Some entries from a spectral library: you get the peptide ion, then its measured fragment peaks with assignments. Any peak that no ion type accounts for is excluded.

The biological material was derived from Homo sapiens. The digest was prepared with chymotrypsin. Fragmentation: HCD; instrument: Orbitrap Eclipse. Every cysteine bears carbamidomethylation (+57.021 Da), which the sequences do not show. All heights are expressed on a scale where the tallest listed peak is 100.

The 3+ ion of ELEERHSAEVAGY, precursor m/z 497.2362
541.249/100 b9(2+),
136.076/82 immonium Y,
182.081/82 y1,
532.243/59 b9-H2O(2+),
239.103/42 y2,
476.727/27 b8(2+),
467.722/25 b8-H2O(2+),
215.139/22 a2,
590.783/20 b10(2+),
1081.483/20 b9,
441.210/17 b7(2+),
432.204/16 b7-H2O(2+),
794.380/9 b6,
388.688/9 b6-H2O(2+),
581.779/8 b10-H2O(2+),
657.319/7 b5,
243.134/7 b2,
626.302/6 b11(2+),
952.442/6 b8,
1063.485/6 b9-H2O,
397.694/5 b6(2+),
776.371/5 b6-H2O,
881.415/5 b7,
159.076/5 int(SA),
143.118/5 int(VA-CO),
617.294/4 b11-H2O(2+),
288.119/4 int(SAE),
225.122/4 b2-H2O,
171.113/3 int(VA),
863.401/3 b7-H2O,
934.435/3 b8-H2O,
221.092/3 y2-H2O,
654.812/3 b12(2+),
216.140/2 a2 isotope
Estimated confidence: high, 99%

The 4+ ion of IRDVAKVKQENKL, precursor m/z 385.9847
484.289/100 b4,
555.326/76 b5,
683.420/66 b6,
253.165/65 b2-NH3,
456.293/63 a4,
527.330/57 a5,
368.193/32 b3-NH3,
270.191/26 b2,
260.196/24 y2,
382.742/24 b7-H2O(2+),
614.319/24 y5-NH3,
476.616/22 y12(3+),
754.494/22 a7,
193.113/21 b3(2+),
782.488/20 b7,
391.748/20 b7(2+),
132.101/20 y1,
759.438/19 y6,
570.338/19 y10-NH3(2+),
486.260/16 y4-NH3,
584.346/16 b10(2+),
511.317/16 b9-NH3(2+),
500.247/15 int(KQEN),
429.755/15 y7(2+),
467.264/15 b4-NH3,
299.207/14 int(VAK),
529.322/13 y9(2+),
374.239/13 y3,
357.215/12 y3-NH3,
858.504/12 y7,
631.341/12 y5,
493.801/12 y8(2+),
503.284/10 y4,
442.243/10 int(RDVA),
764.479/10 b7-H2O,
356.229/10 y3-H2O,
421.242/10 y7-NH3(2+),
742.406/10 y6-NH3,
510.819/10 b9-H2O(2+),
520.814/9 y9-NH3(2+)
Estimated confidence: high, 99%

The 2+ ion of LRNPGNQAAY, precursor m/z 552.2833
182.081/100 y1,
851.448/78 b8,
136.075/77 immonium Y,
390.709/76 b7(2+),
922.486/74 b9,
426.228/64 b8(2+),
780.411/63 b7,
417.715/57 b8-NH3(2+),
823.454/56 a8,
382.197/52 b7-NH3(2+),
253.118/46 y2,
652.353/43 b6,
894.489/37 a9,
538.308/30 b5,
752.419/29 a7,
384.236/28 b3,
326.680/26 b6(2+),
453.231/21 b9-NH3(2+),
461.747/16 b9(2+),
318.167/15 b6-NH3(2+),
417.221/14 b8-H2O(2+),
270.191/14 b2,
253.166/12 b2-NH3,
834.418/12 b8-NH3,
155.081/11 int(PG),
397.183/9 int(PGNQ),
905.456/9 b9-NH3,
269.123/9 int(NPG),
143.081/8 int(AA)
Estimated confidence: high, 99%

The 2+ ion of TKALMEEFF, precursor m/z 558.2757
120.081/100 immonium F,
166.086/60 y1,
803.396/32 b7,
313.155/26 y2,
950.463/11 b8,
674.352/9 b6,
230.150/9 b2,
390.134/9 int(MEE),
785.385/8 b7-H2O,
414.272/7 b4,
261.090/7 int(ME),
545.312/6 b5,
259.093/5 int(EE),
445.213/5 int(ALME),
277.119/5 int(EF),
301.187/4 b3,
406.162/4 int(EEF),
249.124/4 int(EF-CO),
185.128/4 int(AL),
656.342/3 b6-H2O,
775.405/3 a7,
374.174/3 int(LME),
932.451/3 b8-H2O,
283.177/3 b3-H2O,
157.134/3 int(AL-CO),
241.081/3 int(EE-H2O),
922.475/2 a8,
316.170/2 int(ALM),
212.139/2 b2-H2O,
233.095/2 int(ME-CO),
503.219/2 int(LMEE),
245.132/2 int(LM),
313.221/2 int(KAL)
Estimated confidence: high, 99%

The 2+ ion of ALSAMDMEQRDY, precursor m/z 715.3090
1245.486/100 y10,
956.378/96 y7,
157.133/78 a2,
1087.419/74 y8,
841.351/56 y6,
185.128/48 b2,
1158.456/44 y9,
581.269/33 y4,
254.153/29 b3-H2O,
710.309/29 y5,
272.160/19 b3,
325.188/16 b4-H2O,
453.210/13 y3
Estimated confidence: high, 99%